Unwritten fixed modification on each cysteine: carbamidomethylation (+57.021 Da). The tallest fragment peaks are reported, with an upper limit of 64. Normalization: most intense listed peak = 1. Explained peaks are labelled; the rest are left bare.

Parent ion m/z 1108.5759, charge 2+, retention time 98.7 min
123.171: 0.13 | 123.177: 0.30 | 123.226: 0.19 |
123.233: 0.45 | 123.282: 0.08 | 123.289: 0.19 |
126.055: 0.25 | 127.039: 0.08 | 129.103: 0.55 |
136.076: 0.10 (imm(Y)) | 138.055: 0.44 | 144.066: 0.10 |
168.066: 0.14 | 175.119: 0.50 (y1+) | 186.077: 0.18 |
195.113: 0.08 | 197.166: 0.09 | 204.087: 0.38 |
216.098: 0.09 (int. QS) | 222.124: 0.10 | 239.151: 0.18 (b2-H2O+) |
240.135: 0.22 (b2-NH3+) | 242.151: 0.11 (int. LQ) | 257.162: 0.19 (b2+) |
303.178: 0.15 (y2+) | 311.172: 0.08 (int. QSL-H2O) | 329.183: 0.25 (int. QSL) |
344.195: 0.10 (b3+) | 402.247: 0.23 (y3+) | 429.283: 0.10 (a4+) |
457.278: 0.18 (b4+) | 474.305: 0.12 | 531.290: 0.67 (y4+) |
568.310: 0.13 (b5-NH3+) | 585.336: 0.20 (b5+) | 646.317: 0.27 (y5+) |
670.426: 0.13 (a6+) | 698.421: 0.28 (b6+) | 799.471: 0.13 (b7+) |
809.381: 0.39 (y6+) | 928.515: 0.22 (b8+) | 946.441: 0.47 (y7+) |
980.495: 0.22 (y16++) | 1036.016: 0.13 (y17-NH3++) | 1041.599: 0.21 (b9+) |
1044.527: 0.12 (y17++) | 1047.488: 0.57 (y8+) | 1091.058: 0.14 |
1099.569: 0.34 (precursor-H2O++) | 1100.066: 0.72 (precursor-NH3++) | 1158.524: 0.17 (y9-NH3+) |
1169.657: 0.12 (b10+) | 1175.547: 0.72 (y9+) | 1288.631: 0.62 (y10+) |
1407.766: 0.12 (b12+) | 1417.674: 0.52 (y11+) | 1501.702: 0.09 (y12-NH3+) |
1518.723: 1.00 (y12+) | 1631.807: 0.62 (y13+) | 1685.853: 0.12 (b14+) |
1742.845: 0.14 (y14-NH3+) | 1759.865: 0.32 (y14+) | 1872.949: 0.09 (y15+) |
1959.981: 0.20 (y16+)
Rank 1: KQSLQLTEIQTHYDEVQR
Reliability: high
Modified residues: none
Calculated mass: 2215.1233 Da
Precursor mass error: +6.3 ppm
Cleavages seen: 17 of 17
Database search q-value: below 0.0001
Residues whose order the peaks leave open: none

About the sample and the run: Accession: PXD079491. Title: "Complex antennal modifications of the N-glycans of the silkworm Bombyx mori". Taxonomy: Bombyx mori. Sample details: extract: HILIC glycopeptide enrichment, trypsin in-solution digest. Peptides were produced with trypsin as the protease. Fragmentation was carried out by HCD, with Q Exactive HF as the instrument.